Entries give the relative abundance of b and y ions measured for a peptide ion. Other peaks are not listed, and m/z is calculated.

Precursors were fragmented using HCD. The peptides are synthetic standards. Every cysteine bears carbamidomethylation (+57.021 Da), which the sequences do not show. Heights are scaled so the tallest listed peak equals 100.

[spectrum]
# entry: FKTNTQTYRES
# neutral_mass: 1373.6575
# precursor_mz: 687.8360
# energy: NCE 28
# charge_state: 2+
ProductMz;Relative intensity;assignment
276.17;49;b2
377.22;10;b3
391.19;7;y3
554.26;7;y4
570.79;6;b9^2
614.30;29;y10^2
635.31;17;b10^2
655.30;13;y5
783.36;11;y6
884.41;15;y7
998.45;27;y8
1099.50;100;y9

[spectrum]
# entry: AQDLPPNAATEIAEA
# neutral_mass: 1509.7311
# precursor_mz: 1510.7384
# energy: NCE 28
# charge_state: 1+
ProductMz;Relative intensity;assignment
315.13;2;b3
525.27;4;b5
736.36;3;b7
807.40;12;b8
878.44;12;b9
979.48;7;b10
986.48;4;y10
1083.53;100;y11
1108.53;13;b11
1196.62;5;y12
1221.61;20;b12
1292.65;12;b13
1311.64;1;y13
1421.69;11;b14

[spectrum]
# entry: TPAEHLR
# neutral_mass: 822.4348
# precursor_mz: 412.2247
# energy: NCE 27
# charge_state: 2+
ProductMz;Relative intensity;assignment
175.12;6;y1
199.11;8;b2
270.14;3;b3
288.20;3;y2
313.17;8;y5^2
361.70;100;y6^2
425.26;9;y3
554.30;16;y4
625.34;36;y5
722.39;10;y6

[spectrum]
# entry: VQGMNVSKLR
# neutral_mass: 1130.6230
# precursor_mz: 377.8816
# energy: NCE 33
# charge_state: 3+
ProductMz;Relative intensity;assignment
175.12;29;y1
228.13;8;b2
252.17;3;y4^2
285.16;2;b3
288.20;19;y2
301.70;4;y5^2
358.72;11;y6^2
416.30;17;y3
424.24;5;y7^2
452.76;10;y8^2
503.33;100;y4
602.40;36;y5
716.44;46;y6
847.48;7;y7
904.50;6;y8

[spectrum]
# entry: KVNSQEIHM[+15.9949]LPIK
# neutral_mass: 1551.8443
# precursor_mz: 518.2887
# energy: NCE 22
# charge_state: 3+
ProductMz;Relative intensity;assignment
434.26;50;y7^2
663.35;100;y11^2
703.88;50;b12^2
712.88;100;y12^2

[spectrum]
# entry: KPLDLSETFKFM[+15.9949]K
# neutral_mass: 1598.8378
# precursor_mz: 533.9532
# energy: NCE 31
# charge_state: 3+
ProductMz;Relative intensity;assignment
147.11;8;y1
226.15;7;b2
285.16;3;y4^2
294.15;7;y2
339.24;3;b3
358.69;6;y5^2
409.22;16;y6^2
441.22;17;y3
442.74;1;b8^2
454.27;8;b4
473.74;3;y7^2
517.25;6;y8^2
567.35;13;b5
569.31;16;y4
573.80;7;y9^2
631.31;20;y10^2
653.86;5;b11^2
654.38;13;b6
687.85;22;y11^2
716.38;15;y5
727.37;15;b12^2
736.38;100;y12^2
783.42;16;b7
817.43;15;y6
884.47;6;b8
946.47;6;y7
1031.54;6;b9
1033.50;13;y8
1146.59;5;y9
1261.61;10;y10

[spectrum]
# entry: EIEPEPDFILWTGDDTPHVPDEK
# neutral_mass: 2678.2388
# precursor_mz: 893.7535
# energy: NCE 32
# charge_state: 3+
ProductMz;Relative intensity;assignment
147.11;4;y1
243.13;29;b2
276.16;25;y2
372.18;8;b3
391.18;4;y3
411.21;1;y7^2
488.24;100;y4
519.25;1;y9^2
587.30;13;y5
605.27;4;y11^2
655.80;7;y12^2
695.32;2;b6
724.36;5;y6
748.84;10;y13^2
805.38;8;y14^2
821.42;19;y7
861.92;4;y15^2
922.46;11;y8
935.45;1;y16^2
1037.49;6;y9
1041.49;18;y18^2
1070.50;1;b9
1152.52;4;y10
1154.54;7;y20^2
1209.54;18;y11
1310.59;22;y12
1496.67;17;y13
1609.75;10;y14
1722.83;1;y15

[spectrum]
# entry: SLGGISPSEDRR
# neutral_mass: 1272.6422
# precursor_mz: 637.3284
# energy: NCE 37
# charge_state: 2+
ProductMz;Relative intensity;assignment
175.12;68;y1
201.12;55;b2
258.14;20;b3
315.17;67;b4
331.22;100;y2
380.19;33;y6^2
423.71;31;y7^2
428.25;19;b5
446.25;7;y3
480.25;10;y8^2
508.76;13;y9^2
515.28;7;b6
537.27;42;y10^2
593.81;16;y11^2
662.32;4;y5
759.37;14;y6
828.41;19;b9
1073.53;8;y10
1099.54;8;b11

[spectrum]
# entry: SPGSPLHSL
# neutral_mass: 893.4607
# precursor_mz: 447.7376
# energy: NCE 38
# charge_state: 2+
ProductMz;Relative intensity;assignment
110.07;100;imm(H)
132.10;8;y1
185.09;32;b2
219.13;17;y2
242.11;40;b3
283.67;4;y5^2
329.15;5;b4
338.67;10;b7^2
356.19;70;y3
404.22;8;y8^2
426.20;2;b5
469.28;7;y4
539.28;3;b6
566.33;28;y5
653.36;7;y6
676.34;2;b7
710.38;19;y7
807.44;2;y8

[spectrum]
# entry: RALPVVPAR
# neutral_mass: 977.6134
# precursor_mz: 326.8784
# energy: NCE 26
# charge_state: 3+
ProductMz;Relative intensity;assignment
172.11;16;y3^2
175.12;19;y1
219.64;6;b4^2
221.64;1;y4^2
228.15;2;b2
246.16;6;y2
341.23;52;b3
343.21;100;y3
438.28;2;b4
442.28;19;y4
537.35;87;b5
541.35;3;y5
636.42;5;b6
638.40;1;y6

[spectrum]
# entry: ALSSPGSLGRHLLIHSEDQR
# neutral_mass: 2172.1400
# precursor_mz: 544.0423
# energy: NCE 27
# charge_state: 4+
ProductMz;Relative intensity;assignment
175.12;2;y1
185.13;15;b2
272.16;2;b3
303.18;20;y2
386.17;4;y6^2
442.71;3;y7^2
513.27;1;b6
573.31;2;y15^3
605.66;62;y16^3
634.28;5;y5
634.67;17;y17^3
663.68;100;y18^3
667.02;4;b19^3
701.37;5;y19^3
730.89;2;y12^2
771.34;4;y6
787.43;2;y13^2
859.46;5;y15^2
884.42;2;y7
907.98;7;y16^2

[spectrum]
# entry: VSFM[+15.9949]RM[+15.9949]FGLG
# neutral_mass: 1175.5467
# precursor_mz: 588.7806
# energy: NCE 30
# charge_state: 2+
ProductMz;Relative intensity;assignment
187.11;74;b2
189.12;73;y2
246.14;18;y3
334.18;7;b3
392.68;10;b6^2
393.21;10;y4
466.21;16;b7^2
481.21;26;b4
494.72;90;b8^2
495.73;55;y8^2
539.25;13;y9^2
551.26;15;b9^2
637.31;7;b5
696.35;34;y6
784.35;20;b6
843.39;39;y7
931.42;25;b7
988.44;100;b8
990.45;56;y8
1077.49;54;y9

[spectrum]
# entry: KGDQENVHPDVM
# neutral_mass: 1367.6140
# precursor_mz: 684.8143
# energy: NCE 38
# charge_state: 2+
ProductMz;Relative intensity;assignment
150.06;23;y1
186.12;12;b2
249.13;45;y2
301.15;29;b3
336.65;2;b6^2
364.15;5;y3
429.21;5;b4
454.71;38;b8^2
461.21;64;y4
503.24;4;b9^2
558.25;13;b5
560.75;100;b10^2
598.27;16;y5
610.29;4;b11^2
672.29;20;b6
771.36;71;b7
811.38;3;y7
908.42;68;b8
940.42;3;y8
1068.48;2;y9
1120.50;2;b10
1183.50;1;y10
1240.53;7;y11